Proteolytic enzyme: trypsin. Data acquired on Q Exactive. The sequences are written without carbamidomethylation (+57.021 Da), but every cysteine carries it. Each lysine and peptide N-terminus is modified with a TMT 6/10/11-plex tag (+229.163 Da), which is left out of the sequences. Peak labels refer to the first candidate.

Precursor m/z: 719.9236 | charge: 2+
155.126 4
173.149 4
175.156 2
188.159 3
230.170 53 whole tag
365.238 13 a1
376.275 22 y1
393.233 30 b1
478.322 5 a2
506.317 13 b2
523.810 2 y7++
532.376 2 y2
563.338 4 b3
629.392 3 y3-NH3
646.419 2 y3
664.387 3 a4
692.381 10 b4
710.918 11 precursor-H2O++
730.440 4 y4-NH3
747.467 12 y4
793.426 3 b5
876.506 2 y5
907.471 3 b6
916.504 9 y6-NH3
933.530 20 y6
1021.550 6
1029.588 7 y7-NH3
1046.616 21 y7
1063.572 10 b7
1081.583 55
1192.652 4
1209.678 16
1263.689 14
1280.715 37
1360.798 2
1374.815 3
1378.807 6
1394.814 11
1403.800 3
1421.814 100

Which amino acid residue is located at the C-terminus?
Lysine, written K.

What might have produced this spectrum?
  YIGETNRK (0.99)